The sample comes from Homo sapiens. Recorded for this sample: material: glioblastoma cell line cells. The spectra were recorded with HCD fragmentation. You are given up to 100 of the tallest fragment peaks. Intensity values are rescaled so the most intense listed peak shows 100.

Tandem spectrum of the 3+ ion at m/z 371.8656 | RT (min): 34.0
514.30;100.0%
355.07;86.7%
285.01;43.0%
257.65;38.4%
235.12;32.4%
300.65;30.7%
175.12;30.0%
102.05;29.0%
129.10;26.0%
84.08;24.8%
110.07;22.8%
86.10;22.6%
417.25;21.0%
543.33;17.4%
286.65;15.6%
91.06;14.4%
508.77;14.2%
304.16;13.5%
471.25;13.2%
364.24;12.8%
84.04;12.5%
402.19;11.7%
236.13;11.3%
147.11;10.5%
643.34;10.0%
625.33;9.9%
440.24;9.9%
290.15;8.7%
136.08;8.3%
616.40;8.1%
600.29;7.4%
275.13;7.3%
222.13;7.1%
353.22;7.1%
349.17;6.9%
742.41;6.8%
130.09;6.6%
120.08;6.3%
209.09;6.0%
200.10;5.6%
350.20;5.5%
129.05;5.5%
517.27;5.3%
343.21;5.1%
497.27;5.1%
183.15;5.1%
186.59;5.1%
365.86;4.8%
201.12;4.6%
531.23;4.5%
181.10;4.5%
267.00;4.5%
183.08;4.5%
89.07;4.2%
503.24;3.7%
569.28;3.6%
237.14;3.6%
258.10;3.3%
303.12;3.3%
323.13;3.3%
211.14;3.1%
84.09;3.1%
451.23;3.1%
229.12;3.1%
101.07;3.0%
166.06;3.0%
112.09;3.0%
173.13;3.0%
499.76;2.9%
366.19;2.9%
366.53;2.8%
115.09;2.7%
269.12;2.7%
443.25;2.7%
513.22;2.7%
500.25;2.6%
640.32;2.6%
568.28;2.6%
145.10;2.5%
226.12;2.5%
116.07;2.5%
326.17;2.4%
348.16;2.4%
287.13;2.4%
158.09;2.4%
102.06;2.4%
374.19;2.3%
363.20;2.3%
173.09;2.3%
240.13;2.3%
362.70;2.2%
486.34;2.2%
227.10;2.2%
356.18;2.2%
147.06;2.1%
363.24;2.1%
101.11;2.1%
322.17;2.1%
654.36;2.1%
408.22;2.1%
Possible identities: {"PHHVEPLER": 0.99}
Elemental formula: C49H76N16O14; Monoisotopic mass: 1112.5727 Da; Precursor neutral mass: 1112.575 Da
Peaks accounted for: 84.04 immonium E-H2O, 86.10 immonium L/I, 102.05 immonium E, 110.07 immonium H, 112.09 immonium R-NH3, 158.09 y1-NH3+, 175.12 y1+, 183.15 internal PL-CO, 186.59 b3++, 201.12 internal VE-CO, 209.09 internal EP-H2O, 211.14 internal PL, 227.10 internal EP, 229.12 internal VE, 235.12 b2+, 236.13 b4++, 237.14 internal HV, 257.65 y4++, 275.13 internal HH, 287.13 y2-NH3+, 300.65 b5++, 304.16 y2+, 326.17 internal VEP, 349.17 b6++, 363.20 y6-NH3++, 365.86 parent-H2O+++, 366.19 parent-NH3+++, 417.25 y3+, 440.24 y7++, 443.25 a4+, 471.25 b4+, 497.27 y4-NH3+, 499.76 y8-H2O++, 500.25 y8-NH3++, 503.24 internal HHVE, 508.77 y8++, 514.30 y4+, 600.29 b5+, 625.33 y5-H2O+, 643.34 y5+, 742.41 y6+